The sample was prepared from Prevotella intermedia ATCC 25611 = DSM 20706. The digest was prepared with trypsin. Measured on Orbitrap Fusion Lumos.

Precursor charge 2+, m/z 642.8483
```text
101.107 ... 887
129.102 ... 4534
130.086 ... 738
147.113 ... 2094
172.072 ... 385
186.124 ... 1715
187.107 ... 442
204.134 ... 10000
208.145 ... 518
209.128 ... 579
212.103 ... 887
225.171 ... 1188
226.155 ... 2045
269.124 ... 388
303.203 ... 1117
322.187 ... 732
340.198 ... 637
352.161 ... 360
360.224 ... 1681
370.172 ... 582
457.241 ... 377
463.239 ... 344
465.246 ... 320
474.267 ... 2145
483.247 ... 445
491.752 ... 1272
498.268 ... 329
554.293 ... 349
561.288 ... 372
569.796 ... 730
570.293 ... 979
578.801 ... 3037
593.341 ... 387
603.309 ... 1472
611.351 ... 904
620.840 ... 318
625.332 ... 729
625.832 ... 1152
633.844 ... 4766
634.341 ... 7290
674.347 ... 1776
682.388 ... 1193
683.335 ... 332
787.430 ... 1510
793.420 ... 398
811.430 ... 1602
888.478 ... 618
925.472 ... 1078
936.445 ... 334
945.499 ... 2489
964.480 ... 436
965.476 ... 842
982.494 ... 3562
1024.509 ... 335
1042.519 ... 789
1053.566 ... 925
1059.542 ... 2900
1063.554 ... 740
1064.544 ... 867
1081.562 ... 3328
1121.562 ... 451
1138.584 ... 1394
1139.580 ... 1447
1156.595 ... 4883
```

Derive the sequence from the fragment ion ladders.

The precursor sits at m/z 642.8483 with charge 2+, so the neutral mass is 1283.682 Da.

Beginning at water plus a proton (19.018), read the y ions from the C-terminus:
y1 147.113: +128.095 = K
y2 204.134: +57.021 = G
y3 303.203: +99.069 = V
y4 360.224: +57.021 = G
y5 474.267: +114.043 = N
y6 603.309: +129.042 = E
y7 674.347: +71.038 = A
y8 787.430: +113.083 = L/I
y9 888.478: +101.048 = T
y10 945.499: +57.021 = G
y11 1059.542: +114.043 = N
y12 1156.595: +97.053 = P
End of the y ladder to MH+: 128.09 = K

b series from the N-terminal end, starting value H+ (1.007):
b2 226.155: +225.148 = perhaps K + P (order unknown)
b3 340.198: +114.043 = N
b5 498.268: +158.070 = perhaps A + S, or G + T (order unknown)
b6 611.351: +113.083 = L/I
b7 682.388: +71.037 = A
b8 811.430: +129.042 = E
b9 925.472: +114.042 = N
b10 982.494: +57.022 = G
b11 1081.562: +99.068 = V
b12 1138.584: +57.022 = G
Difference between MH+ less water and the last b ion: 128.09 = K

Assigned peptide KPNGTLAENGVGK, theoretical mass 1283.683 Da. Note that the steps do not separate L from I.

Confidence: 99%
Fragment ions:
ion	m/z
a1	101.107
y1-H2O	129.102
y1-NH3	130.086
y1	147.113
int(NG)	172.072
y2-H2O	186.124
y2-NH3	187.107
y2	204.134
b2-H2O	208.145
b2-NH3	209.128
int(PN)	212.103
b2	226.155
int(PNG)	269.124
y3	303.203
b3-H2O	322.187
b3	340.198
y4	360.224
int(PNGT)	370.172
y5-NH3	457.241
b9 2+	463.239
y5	474.267
b10 2+	491.752
b5	498.268
int(PNGTLA)	554.293
b12-NH3 2+	561.288
b12 2+	569.796
y12-NH3 2+	570.293
y12 2+	578.801
b6-H2O	593.341
y6	603.309
b6	611.351
p-H2O 2+	633.844
p-NH3 2+	634.341
y7	674.347
b7	682.388
y8	787.430
b8-H2O	793.420
b8	811.430
y9	888.478
b9	925.472
y10	945.499
b10-H2O	964.480
b10-NH3	965.476
b10	982.494
y11-NH3	1042.519
a11	1053.566
y11	1059.542
b11-H2O	1063.554
b11-NH3	1064.544
b11	1081.562
b12-NH3	1121.562
b12	1138.584
b12 M+1	1139.580
y12	1156.595